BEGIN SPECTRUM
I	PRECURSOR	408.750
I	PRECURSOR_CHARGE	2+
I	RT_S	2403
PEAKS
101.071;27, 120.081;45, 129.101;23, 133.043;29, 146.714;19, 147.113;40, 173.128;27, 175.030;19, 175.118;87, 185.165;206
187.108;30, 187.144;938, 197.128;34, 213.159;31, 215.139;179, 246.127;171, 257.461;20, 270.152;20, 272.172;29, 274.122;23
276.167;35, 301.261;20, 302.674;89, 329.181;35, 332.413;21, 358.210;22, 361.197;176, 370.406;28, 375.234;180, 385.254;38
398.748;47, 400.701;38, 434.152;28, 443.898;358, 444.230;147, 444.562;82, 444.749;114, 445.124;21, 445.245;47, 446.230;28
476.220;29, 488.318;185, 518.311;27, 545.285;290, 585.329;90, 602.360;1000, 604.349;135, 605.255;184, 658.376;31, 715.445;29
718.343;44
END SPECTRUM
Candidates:
1. TLNLVTR - 99%
Modifications: none
Chemical formula: C35H65N11O11
Calculated mass: 815.4865 Da
Matched intensity: 55%
Backbone bonds with an ion: 6 of 6
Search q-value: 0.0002
Protein: Polymeric immunoglobulin receptor (PIGR, P01833)
Location: 530-536
Protein's organism: Homo sapiens
Termini: one end was not made by the enzyme
Residues whose order the peaks leave open: none
Fragment annotation:
175.12: y1
185.17: LV-28 internal
187.14: a2
197.13: b2-18
213.16: LV internal
215.14: b2
276.17: y2
329.18: b3
358.21: y3-17
375.23: y3
488.32: y4
585.33: y5-17
602.36: y5
715.45: y6

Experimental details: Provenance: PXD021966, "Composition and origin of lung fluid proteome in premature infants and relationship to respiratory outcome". Source species: Homo sapiens. Experimental condition: material: tracheal aspirate; clinical group: intubated premature infant with lung injury. The proteins had been digested by trypsin. Fragment spectra were generated by HCD and measured on Q Exactive.